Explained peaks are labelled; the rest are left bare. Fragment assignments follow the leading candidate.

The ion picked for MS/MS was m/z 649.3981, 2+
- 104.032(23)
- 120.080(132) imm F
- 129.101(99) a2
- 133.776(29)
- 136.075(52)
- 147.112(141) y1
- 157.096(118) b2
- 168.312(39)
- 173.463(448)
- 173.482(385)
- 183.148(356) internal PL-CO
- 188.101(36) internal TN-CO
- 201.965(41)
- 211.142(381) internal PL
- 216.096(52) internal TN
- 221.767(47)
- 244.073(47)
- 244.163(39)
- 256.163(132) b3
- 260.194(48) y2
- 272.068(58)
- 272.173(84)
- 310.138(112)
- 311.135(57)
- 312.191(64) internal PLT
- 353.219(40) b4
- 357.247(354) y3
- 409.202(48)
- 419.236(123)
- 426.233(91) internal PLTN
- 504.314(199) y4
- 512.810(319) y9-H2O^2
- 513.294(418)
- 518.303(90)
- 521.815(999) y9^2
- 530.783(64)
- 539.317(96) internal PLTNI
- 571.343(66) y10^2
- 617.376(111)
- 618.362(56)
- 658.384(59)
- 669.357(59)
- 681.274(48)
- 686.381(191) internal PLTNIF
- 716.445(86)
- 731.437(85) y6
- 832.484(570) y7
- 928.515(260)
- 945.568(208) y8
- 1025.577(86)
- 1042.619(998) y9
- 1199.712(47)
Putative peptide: VGVPLTNIFPLK 0.99
Modifications: none
Theoretical neutral mass: 1296.7806 Da
Precursor error: +0.8 ppm
Neutral mass: 1296.782 Da
Stretches of unproven order: V1-G2, N7-I8

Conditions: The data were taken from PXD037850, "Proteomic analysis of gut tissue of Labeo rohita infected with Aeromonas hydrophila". organism=Labeo rohita. Conditions of this sample: material: intestine tissue; treatment: vehicle (PBS injection); time: 48 hours post infection. Digestion was done with trypsin. Spectra were recorded on Orbitrap Fusion using HCD fragmentation.